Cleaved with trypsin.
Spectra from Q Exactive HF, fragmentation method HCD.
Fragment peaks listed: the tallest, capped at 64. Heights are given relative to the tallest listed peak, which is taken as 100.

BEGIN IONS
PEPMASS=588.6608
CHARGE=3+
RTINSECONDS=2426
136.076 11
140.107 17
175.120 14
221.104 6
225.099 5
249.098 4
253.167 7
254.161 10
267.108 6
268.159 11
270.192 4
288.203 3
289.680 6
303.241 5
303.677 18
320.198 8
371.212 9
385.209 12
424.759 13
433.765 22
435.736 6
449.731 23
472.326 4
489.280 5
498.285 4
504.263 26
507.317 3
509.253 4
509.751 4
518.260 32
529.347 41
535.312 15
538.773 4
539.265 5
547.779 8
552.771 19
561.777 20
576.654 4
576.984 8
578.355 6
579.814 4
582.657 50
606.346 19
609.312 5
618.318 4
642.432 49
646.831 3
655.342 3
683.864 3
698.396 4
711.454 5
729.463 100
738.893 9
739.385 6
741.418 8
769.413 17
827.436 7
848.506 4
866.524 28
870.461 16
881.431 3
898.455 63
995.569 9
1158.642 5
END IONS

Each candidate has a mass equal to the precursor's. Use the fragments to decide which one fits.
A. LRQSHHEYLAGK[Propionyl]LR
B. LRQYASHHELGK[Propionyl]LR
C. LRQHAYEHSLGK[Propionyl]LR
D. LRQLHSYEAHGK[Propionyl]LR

C, namely LRQHAYEHSLGK[Propionyl]LR.

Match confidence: 0.90
Annotated peaks: 136.076: immonium Y, 175.120: y1, 225.099: internal HS, 249.098: internal EH-H2O, 253.167: b2-NH3, 267.108: internal EH, 268.159: b4 2+, 270.192: b2, 288.203: y2, 303.677: b5 2+, 385.209: b6 2+, 424.759: y7-H2O 2+, 433.765: y7 2+, 449.731: b7 2+, 472.326: y3, 489.280: y8-H2O 2+, 498.285: y8 2+, 507.317: a4, 509.253: b8-H2O 2+, 509.751: b8-NH3 2+, 518.260: b8 2+, 529.347: y4, 535.312: b4, 552.771: b9-H2O 2+, 561.777: b9 2+, 578.355: a5, 579.814: y9 2+, 582.657: parent-H2O 3+, 606.346: b5, 609.312: b10-H2O 2+, 618.318: b10 2+, 642.432: y5, 646.831: b11 2+, 683.864: y11 2+, 711.454: y6-H2O, 729.463: y6, 738.893: b12 2+, 739.385: y12-NH3 2+, 741.418: a6, 769.413: b6, 848.506: y7-H2O, 866.524: y7, 870.461: a7, 881.431: b7-NH3, 898.455: b7, 995.569: y8, 1158.642: y9